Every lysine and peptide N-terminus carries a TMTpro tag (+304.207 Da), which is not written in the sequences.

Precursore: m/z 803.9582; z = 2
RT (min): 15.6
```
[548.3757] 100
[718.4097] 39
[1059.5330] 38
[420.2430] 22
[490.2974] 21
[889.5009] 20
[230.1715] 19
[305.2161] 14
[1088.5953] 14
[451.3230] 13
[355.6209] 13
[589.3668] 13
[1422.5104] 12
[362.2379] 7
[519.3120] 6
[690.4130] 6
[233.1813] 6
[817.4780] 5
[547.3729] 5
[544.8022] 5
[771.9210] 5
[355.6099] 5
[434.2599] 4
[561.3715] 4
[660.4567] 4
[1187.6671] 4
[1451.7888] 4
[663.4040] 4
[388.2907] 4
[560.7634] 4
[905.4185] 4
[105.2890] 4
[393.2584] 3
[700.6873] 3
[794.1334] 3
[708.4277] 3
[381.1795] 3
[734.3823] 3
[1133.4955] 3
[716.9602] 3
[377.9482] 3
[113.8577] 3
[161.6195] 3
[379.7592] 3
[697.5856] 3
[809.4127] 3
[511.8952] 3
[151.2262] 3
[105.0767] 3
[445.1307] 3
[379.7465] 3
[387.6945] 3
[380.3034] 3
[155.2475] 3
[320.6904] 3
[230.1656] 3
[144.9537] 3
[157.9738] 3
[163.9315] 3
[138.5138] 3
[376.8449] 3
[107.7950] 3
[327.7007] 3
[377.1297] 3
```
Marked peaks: 451.3230 is y1; 548.3757 is y2; 663.4040 is y3; 889.5009 is y5; 362.2379 is b1; 490.2974 is b2; 589.3668 is b3; 718.4097 is b4; 1059.5330 is b7; 561.3715 is a3; 690.4130 is a4; 305.2161 is tag ion
Possible peptides:
1. GQVEPEDPK, probability 0.99
Mods: only the fixed ones
Calculated monoisotopic mass: 1605.8859 Da
Error: +9.9 ppm
Share of listed intensity explained: 54%
Bonds covered: 7 of 8
Protein: Opioid growth factor receptor (Ogfr, Q99PG2)
Position in protein: 509-517
Measured neutral mass: 1605.902 Da

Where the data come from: The sample was sourced from Mus musculus. Tissue fractions run on short SDS gels, in-gel trypsin digestion, 18-plex TMT labeling, pooling, basic pH reverse phase fractionation; nano C18 90 min gradient, Q Exactive HF data-dependent HCD MS/MS. Sample details: run type: fraction series; material: white adipose tissue; fraction: basic pH reverse phase fraction 12. Peptides were produced with trypsin as the protease. Instrument: Q Exactive HF (fragmentation by HCD).